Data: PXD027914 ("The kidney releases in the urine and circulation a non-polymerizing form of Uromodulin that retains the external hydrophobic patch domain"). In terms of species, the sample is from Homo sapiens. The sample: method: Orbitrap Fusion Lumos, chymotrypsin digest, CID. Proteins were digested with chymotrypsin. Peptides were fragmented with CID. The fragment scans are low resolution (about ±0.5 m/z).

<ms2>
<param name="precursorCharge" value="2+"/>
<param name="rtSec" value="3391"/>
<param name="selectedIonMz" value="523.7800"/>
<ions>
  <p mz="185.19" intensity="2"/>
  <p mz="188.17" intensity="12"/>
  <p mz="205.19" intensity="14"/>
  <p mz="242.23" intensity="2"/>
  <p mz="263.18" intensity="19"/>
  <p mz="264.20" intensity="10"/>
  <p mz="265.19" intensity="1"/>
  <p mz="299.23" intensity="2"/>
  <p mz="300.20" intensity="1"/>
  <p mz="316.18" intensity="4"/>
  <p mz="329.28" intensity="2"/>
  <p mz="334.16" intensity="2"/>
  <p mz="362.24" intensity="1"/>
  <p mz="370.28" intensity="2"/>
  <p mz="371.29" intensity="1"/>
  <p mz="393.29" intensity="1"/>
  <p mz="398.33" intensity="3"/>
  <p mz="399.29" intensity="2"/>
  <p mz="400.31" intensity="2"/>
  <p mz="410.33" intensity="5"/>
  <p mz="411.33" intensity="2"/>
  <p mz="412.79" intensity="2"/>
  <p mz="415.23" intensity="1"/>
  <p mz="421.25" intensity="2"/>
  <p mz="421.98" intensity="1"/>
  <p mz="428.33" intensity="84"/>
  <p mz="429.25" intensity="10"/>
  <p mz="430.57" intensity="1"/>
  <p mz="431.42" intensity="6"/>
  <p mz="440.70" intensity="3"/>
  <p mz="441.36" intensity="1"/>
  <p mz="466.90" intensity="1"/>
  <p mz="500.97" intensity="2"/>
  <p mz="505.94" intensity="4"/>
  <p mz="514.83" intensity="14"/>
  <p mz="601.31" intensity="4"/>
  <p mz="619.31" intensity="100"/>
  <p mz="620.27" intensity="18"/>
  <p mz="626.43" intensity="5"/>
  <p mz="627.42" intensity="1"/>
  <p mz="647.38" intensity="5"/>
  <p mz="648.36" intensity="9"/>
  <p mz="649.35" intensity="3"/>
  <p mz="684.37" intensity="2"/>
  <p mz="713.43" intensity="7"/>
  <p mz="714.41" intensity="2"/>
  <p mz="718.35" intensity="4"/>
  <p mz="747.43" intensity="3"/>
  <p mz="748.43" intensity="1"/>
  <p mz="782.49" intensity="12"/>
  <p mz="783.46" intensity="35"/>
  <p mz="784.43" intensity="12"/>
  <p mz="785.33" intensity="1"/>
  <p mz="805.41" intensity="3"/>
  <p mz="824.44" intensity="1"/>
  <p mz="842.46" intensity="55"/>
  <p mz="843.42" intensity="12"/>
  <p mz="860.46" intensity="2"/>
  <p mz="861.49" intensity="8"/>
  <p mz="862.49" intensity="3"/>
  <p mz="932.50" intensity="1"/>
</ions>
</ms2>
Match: KLSVPTSEW
Estimated confidence: firm, 99%
Modified residues: none | Chemical formula: C48H75N11O15 | Precursor mass error: +1.0 ppm | Share of listed intensity explained: 69% | Cleavages seen: 7 of 8 | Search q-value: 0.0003 | Cleavage: one end was not made by the enzyme
Peak annotations:
205.19  y1+
263.18  b5++
316.18  y2-H2O+
329.28  b3+
334.16  y2+
400.31  a4+
410.33  b4-H2O+
421.25  y3+
428.33  b4+
429.25  b4+ isotope
514.83  prec-H2O++
601.31  y5-H2O+
619.31  y5+
620.27  y5+ isotope
626.43  b6+
627.42  b6+ isotope
713.43  b7+
714.41  b7+ isotope
718.35  y6+
805.41  y7+
842.46  b8+
843.42  b8+ isotope